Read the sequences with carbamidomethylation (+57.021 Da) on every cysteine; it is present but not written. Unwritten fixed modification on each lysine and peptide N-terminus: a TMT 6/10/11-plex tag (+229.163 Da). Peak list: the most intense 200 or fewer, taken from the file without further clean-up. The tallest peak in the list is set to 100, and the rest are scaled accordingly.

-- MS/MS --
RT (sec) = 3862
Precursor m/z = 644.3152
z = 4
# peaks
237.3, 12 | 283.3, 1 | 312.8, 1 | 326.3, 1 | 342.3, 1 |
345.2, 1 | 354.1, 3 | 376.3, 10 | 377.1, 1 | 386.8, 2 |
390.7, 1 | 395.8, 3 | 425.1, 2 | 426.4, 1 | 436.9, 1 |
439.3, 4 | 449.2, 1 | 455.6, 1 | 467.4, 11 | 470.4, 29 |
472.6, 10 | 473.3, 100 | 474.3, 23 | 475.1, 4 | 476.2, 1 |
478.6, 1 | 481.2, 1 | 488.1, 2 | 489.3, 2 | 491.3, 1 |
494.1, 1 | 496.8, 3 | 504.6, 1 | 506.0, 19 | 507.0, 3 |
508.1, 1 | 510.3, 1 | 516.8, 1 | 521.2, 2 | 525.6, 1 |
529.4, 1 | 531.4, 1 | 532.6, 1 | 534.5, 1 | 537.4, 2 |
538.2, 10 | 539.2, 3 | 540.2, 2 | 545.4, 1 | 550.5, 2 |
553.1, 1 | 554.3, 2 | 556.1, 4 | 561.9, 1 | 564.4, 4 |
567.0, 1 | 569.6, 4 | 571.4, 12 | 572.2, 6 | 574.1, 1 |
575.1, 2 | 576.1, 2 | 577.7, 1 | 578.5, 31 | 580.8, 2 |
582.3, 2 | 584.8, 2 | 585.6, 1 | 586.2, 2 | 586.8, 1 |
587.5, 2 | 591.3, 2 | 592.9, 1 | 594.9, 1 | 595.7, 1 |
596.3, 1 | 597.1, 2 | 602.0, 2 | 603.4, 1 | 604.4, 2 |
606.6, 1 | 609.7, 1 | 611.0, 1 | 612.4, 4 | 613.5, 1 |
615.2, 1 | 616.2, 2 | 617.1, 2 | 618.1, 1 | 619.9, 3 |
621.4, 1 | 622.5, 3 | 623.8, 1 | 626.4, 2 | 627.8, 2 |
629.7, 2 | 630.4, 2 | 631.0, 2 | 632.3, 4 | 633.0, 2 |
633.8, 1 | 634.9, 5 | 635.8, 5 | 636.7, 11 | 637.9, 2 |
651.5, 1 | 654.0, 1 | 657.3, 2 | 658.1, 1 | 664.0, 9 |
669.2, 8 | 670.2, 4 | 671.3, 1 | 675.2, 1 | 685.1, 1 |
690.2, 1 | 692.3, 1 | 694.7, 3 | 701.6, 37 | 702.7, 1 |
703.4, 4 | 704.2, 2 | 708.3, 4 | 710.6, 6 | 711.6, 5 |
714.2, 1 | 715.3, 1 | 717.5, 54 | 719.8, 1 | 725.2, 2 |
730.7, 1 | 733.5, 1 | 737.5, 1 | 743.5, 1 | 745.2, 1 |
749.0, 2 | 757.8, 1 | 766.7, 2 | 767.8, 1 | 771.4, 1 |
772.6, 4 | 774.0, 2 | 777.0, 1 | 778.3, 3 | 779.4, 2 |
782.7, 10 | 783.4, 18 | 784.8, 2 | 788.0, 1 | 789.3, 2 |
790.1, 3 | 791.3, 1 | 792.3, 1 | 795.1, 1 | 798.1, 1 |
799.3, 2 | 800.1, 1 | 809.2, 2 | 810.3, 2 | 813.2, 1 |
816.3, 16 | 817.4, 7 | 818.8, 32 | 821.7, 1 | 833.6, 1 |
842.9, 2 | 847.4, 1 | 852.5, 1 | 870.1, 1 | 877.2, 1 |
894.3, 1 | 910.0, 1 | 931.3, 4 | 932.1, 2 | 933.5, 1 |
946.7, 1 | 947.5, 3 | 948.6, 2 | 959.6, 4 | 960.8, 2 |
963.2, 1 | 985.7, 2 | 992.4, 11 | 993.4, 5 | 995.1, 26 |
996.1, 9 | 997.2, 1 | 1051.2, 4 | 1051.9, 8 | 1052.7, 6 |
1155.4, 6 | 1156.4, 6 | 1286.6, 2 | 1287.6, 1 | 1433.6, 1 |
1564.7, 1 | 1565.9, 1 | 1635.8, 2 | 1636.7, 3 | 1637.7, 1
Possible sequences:
* DNDSESDYMFMAPGAGAIPK, 0.99
Modified residues: only the fixed ones; Elemental formula: C106[13C]8H174N24[15N]2O37S2; Backbone bonds with an ion: 9 of 19; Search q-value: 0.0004; Protein match: Insulin receptor substrate 4 (IRS4, O14654); Protein positions: 772-791; Residues the ladder does not order: D1-D7, M9-F10, P13-G16
Peak labels:
376.3 y1
473.3 y2
237.3 y2^2
470.4 y8^2
506.0 y9^2
571.4 y10^2
710.6 y12^2
992.4 b7
1155.4 b8
578.5 b8^2
717.5 b10^2
782.7 b11^2
1635.8 b12
818.8 b12^2
959.6 b16^2
995.1 b17^2
636.7 y11-NH3^2
708.3 b10-H2O^2
474.3 y2 iso1
993.4 b7 iso1

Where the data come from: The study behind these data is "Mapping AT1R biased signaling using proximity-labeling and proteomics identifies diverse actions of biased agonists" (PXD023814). The sample originates from Homo sapiens. Experimental condition: material: cells (streptavidin-enriched proximity-labeled proteins); genotype: doxycycline-inducible AT1R-APEX overexpression; extract: biotin-streptavidin enrichment; method: TMT multiplexed labeling, Orbitrap. The digesting enzyme was trypsin. Fragmentation | CID. Low-resolution MS/MS; allow 0.5 m/z on fragment masses.